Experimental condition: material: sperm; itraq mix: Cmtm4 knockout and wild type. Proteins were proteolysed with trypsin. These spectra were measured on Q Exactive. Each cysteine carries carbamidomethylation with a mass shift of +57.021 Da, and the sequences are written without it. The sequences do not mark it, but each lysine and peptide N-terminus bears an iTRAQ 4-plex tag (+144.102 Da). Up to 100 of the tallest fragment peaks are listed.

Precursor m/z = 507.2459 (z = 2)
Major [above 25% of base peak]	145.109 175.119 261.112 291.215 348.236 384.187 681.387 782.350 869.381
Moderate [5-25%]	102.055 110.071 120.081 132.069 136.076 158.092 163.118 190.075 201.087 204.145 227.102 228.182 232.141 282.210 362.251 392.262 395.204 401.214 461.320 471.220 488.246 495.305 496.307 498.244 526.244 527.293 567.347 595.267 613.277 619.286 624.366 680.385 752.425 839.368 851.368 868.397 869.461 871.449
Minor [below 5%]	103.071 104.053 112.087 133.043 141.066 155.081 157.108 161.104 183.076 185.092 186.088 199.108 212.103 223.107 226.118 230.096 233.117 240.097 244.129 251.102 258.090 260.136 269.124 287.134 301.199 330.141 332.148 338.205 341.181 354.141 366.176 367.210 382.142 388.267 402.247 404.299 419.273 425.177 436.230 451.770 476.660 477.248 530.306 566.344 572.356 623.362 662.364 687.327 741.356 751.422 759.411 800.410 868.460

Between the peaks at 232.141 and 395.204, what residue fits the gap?
A gap of 163.063 fits tyrosine (Y), residue mass 163.063.

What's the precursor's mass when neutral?
1012.477 Da, which is the difference m/z − 1.00728 multiplied by 2.

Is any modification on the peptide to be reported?
No modification to report.

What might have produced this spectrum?
SYMSPER
Est. probability: 99%

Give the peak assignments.
y1 = 175.12 | y3 = 401.21 | y4 = 488.25 | y5 = 619.29 | y6 = 782.35 | b1 = 232.14 | b2 = 395.20 | b3 = 526.24 | b4 = 613.28 | b6 = 839.37 | y1-H2O = 157.11 | y1-NH3 = 158.09 | y2-NH3 = 287.13 | y3-NH3 = 384.19 | y4-NH3 = 471.22 | b4-H2O = 595.27 | a1 = 204.15 | a2 = 367.21 | precursor-H2O++ = 498.24 | int(YMS) = 382.14 | immonium E = 102.06 | immonium M = 104.05 | immonium R-NH3 = 112.09 | immonium Y = 136.08 | whole tag = 145.11

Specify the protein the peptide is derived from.
Dual specificity mitogen-activated protein kinase kinase 1 (Map2k1, P31938), residues 228 to 234 (not unique: other genes encoding it, 1).

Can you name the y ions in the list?
y1, y3, y4, y5 and y6.

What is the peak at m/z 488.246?
m/z 488.246 is assigned as y4, that is, the last 4 residues (SPER), charge 1+.

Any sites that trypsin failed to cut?
There are none.